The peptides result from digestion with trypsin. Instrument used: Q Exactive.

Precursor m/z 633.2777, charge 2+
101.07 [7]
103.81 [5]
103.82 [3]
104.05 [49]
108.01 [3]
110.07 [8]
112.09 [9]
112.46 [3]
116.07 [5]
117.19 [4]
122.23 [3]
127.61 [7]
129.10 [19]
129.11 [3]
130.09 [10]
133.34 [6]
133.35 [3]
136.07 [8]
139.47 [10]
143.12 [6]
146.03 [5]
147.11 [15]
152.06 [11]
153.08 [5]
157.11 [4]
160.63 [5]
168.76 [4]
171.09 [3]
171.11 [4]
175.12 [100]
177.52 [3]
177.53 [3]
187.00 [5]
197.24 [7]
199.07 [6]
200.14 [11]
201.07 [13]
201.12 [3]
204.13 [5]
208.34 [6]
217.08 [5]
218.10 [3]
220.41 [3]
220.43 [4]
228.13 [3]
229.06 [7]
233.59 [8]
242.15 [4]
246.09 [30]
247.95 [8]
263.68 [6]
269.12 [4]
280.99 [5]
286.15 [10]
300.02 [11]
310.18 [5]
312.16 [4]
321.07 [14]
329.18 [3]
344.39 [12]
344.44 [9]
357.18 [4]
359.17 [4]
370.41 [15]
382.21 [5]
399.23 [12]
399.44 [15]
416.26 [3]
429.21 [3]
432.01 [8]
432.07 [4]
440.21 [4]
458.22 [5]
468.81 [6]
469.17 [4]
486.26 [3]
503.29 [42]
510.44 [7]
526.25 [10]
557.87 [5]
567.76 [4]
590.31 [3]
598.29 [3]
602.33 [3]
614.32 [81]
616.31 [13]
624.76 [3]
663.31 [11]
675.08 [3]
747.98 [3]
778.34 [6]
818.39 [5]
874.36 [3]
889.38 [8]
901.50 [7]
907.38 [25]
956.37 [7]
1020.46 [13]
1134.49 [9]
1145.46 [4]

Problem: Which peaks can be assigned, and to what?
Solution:
mz,ion
147.11,y1
310.18,y2
526.25,y4
663.31,y5
778.34,y6
907.38,y7
1020.46,y8
1134.49,y9
567.76,y9^2
246.09,b2
359.17,b3
956.37,b8
129.10,y1-18
130.09,y1-17
889.38,y7-18
229.06,b2-17
218.10,a2
624.76,precursor-17^2
357.18,int(NIE)
469.17,int(EDHS)
104.05,M immonium
110.07,H immonium
136.07,Y immonium

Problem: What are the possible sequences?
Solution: MNIEDHSEYK (99%)

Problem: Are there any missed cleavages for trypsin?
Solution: There are none.